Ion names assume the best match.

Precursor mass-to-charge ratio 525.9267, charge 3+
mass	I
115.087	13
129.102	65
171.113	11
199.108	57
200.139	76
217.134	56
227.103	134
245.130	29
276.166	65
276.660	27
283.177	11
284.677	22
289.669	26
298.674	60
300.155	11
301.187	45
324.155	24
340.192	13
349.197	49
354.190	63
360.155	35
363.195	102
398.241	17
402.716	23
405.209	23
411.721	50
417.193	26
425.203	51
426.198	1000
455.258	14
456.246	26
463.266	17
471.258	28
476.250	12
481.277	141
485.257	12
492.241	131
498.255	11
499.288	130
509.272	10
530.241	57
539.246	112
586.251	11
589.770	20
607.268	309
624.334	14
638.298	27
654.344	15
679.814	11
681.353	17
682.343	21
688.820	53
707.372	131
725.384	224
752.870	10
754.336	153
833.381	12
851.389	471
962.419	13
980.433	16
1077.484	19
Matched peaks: 171.11 = int(TP-CO), 199.11 = int(TP), 200.14 = b(2), 217.13 = int(PF-CO), 227.10 = int(PE), 245.13 = int(PF), 276.17 = y(2), 283.18 = b(3)-H2O, 289.67 = b(6)-H2O²⁺, 298.67 = b(6)²⁺, 300.16 = int(TPT), 301.19 = b(3), 324.16 = int(PEP), 354.19 = b(7)-H2O²⁺, 360.16 = int(PFD), 363.20 = b(7)²⁺, 398.24 = b(4), 402.72 = b(8)-H2O²⁺, 405.21 = y(3), 411.72 = b(8)²⁺, 417.19 = y(7)-H2O²⁺, 425.20 = int(PTPE), 426.20 = y(7)²⁺, 476.25 = b(9)-H2O²⁺, 481.28 = b(5)-H2O, 485.26 = b(9)²⁺, 492.24 = y(4), 499.29 = b(5), 530.24 = y(9)-H2O²⁺, 539.25 = y(9)²⁺, 586.25 = int(PEPFD), 589.77 = y(10)²⁺, 607.27 = y(5), 638.30 = y(11)²⁺, 679.81 = y(12)-H2O²⁺, 688.82 = y(12)²⁺, 707.37 = b(7)-H2O, 725.38 = b(7), 752.87 = y(13)²⁺, 754.34 = y(6), 833.38 = y(7)-H2O, 851.39 = y(7), 962.42 = y(8)-H2O, 980.43 = y(8), 1077.48 = y(9)
Interpretation: AKTPTPEPFDSETR - firm, 99%
Mods: none
Chemical formula: C68H106N18O25

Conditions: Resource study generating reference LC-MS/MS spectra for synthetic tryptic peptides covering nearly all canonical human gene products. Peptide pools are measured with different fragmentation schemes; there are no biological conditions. The sample: run type: standard. These are HCD spectra. The peptides are synthetic standards.